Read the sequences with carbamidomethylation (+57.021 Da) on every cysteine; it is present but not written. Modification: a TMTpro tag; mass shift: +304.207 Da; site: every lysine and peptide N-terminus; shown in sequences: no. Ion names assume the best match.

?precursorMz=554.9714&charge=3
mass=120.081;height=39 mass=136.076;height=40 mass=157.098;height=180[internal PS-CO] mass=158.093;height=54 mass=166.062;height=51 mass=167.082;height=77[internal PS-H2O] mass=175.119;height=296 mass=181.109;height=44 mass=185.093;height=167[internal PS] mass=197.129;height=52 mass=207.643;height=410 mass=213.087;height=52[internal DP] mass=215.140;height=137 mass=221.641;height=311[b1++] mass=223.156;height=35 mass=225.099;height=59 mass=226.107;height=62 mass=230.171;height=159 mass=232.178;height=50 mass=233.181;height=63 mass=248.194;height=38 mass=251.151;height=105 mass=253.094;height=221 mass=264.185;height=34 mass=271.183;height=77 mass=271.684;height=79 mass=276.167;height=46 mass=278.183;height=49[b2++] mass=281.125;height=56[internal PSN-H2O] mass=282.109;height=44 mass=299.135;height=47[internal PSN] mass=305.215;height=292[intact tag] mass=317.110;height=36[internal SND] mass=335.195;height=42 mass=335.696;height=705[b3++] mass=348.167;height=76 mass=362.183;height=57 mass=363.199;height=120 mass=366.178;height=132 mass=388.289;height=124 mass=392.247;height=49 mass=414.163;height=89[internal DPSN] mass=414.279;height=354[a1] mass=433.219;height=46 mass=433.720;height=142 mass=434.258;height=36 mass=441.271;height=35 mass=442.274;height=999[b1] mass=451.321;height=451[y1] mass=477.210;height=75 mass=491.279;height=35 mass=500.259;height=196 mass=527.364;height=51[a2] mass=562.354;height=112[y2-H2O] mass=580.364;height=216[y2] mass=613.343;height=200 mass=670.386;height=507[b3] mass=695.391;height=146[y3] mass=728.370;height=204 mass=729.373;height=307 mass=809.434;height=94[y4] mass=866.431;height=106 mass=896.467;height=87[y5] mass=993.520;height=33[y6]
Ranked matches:
* HLDPSNDEK (confident, 99%)
Modified residues: only the fixed ones
Chemical formula: C59[13C]14H117N15[15N]4O24
Explained intensity: 55%
Bond coverage: 8 of 8
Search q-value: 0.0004
Source protein: Utrophin (Utrn, G3V7L1)
Residues: 1785-1793
Organism: Rattus norvegicus
Observed mass: 1661.892 Da
Stretches of unproven order: none

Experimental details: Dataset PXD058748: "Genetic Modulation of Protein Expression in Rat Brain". This one is from Rattus norvegicus. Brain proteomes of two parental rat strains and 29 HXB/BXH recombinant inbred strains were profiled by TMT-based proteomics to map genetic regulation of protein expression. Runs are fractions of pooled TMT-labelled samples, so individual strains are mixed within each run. The sample: material: whole brain. Proteolysis was carried out with trypsin. Tandem mass spectra were obtained on Orbitrap Fusion by means of HCD fragmentation.